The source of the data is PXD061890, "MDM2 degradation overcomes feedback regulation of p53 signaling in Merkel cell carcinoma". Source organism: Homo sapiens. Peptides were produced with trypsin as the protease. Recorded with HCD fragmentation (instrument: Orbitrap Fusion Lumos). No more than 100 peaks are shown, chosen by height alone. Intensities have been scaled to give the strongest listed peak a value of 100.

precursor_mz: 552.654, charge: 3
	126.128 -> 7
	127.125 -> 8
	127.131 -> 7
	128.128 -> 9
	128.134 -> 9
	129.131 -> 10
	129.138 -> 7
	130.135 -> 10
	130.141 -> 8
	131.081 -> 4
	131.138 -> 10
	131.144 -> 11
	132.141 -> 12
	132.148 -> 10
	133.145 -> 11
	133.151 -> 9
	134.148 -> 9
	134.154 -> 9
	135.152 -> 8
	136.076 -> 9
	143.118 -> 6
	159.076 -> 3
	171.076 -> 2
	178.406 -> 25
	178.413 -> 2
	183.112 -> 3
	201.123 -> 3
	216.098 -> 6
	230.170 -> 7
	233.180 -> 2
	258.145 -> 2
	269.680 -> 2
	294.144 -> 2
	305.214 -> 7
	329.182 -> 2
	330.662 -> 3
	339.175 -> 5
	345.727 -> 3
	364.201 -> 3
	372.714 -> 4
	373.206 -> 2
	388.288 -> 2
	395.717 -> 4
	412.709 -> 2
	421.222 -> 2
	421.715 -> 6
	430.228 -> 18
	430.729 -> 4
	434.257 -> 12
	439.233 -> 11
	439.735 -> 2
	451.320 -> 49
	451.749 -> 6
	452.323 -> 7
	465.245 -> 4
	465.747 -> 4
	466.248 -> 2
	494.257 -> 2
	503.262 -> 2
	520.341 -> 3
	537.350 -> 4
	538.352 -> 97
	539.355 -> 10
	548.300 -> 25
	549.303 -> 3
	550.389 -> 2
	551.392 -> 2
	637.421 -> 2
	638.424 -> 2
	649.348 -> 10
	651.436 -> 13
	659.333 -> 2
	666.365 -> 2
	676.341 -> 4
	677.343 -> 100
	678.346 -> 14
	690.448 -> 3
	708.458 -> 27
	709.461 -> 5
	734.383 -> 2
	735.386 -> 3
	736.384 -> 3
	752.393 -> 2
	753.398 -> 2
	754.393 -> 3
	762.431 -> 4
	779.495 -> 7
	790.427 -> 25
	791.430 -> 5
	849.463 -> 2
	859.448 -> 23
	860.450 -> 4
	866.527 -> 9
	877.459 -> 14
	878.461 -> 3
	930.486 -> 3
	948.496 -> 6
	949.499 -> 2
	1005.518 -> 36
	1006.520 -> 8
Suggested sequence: [TMTpro]-ENELSAGLSK[TMTpro] (99%)
Molecular formula: C59[13C]14H124N14[15N]4O24; Calculated mass: 1654.9387 Da; Intensity explained: 81%; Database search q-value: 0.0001; Residues the ladder does not order: none
Assigned peaks:
* 451.32 = y1
* 538.35 = y2
* 269.68 = y2^2
* 651.44 = y3
* 708.46 = y4
* 779.50 = y5
* 866.53 = y6
* 434.26 = b1
* 548.30 = b2
* 677.34 = b3
* 790.43 = b4
* 877.46 = b5
* 948.50 = b6
* 1005.52 = b7
* 520.34 = y2-18
* 690.45 = y4-18
* 345.73 = y4-18^2
* 659.33 = b3-18
* 859.45 = b5-18
* 930.49 = b6-18
* 649.35 = a3
* 762.43 = a4
* 849.46 = a5
* 131.08 = int(SA-28)
* 159.08 = int(SA)
* 183.11 = int(LS-18)
* 201.12 = int(LS)
* 216.10 = int(SAG)
* 258.15 = int(GLS)
* 329.18 = int(LSAG)
* 305.21 = intact tag
* 126.13 = tag reporter
* 127.13 = tag reporter
* 127.13 = tag reporter
* 128.13 = tag reporter
* 128.13 = tag reporter
* 129.13 = tag reporter
* 129.14 = tag reporter
* 130.14 = tag reporter
* 130.14 = tag reporter
* 131.14 = tag reporter
* 131.14 = tag reporter
* 132.14 = tag reporter
* 132.15 = tag reporter
* 133.15 = tag reporter
* 133.15 = tag reporter
* 134.15 = tag reporter
* 134.15 = tag reporter
* 135.15 = tag reporter
* 452.32 = y1 13C
* 539.36 = y2 13C
* 549.30 = b2 13C
* 678.35 = b3 13C
* 709.46 = y4 13C
* 791.43 = b4 13C
* 860.45 = b5-18 13C
* 878.46 = b5 13C
* 949.50 = b6 13C
* 1006.52 = b7 13C